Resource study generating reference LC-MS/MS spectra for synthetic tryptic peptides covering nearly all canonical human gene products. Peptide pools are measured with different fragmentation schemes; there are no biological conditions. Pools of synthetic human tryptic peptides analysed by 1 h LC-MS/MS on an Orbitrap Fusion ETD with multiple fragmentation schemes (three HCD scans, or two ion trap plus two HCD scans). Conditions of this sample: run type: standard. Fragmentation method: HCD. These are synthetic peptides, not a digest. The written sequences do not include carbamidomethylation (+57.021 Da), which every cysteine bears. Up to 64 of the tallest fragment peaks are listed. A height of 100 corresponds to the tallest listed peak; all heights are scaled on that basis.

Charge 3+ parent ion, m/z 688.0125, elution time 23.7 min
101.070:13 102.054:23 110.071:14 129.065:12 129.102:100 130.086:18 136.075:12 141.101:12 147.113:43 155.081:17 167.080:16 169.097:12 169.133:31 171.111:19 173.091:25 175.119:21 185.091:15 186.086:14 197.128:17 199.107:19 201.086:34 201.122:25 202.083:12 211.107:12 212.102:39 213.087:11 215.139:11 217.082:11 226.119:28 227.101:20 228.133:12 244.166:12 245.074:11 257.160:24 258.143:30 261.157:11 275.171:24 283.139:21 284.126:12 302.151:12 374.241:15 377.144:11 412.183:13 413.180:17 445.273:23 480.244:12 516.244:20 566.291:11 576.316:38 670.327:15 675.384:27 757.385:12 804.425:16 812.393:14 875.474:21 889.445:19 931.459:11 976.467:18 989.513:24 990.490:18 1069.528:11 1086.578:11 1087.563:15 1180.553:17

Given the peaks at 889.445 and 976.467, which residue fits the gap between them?
The peaks are 87.022 apart, matching serine (S) with residue mass 87.032.

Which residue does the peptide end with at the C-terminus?
The residue is lysine (K).

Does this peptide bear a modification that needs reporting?
No, none to report.

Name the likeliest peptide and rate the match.
KITSGNSSNSPNAEVMAVQK - 99%

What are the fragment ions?
147.113 (y1); 275.171 (y2); 374.241 (y3); 445.273 (y4); 576.316 (y5); 675.384 (y6); 804.425 (y7); 875.474 (y8); 989.513 (y9); 1086.578 (y10); 889.445 (b9); 976.467 (b10); 129.102 (y1-H2O); 130.086 (y1-NH3); 257.160 (y2-H2O); 258.143 (y2-NH3); 1069.528 (y10-NH3); 757.385 (b8-H2O); 283.139 (internal PNA); 302.151 (internal VMA); 412.183 (internal PNAE); 413.180 (internal NSPN); 101.070 (imm. Q); 102.054 (imm. E)

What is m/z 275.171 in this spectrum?
m/z 275.171: y2, the last 2 residues (QK), charge 1+.

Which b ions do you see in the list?
b9 and b10.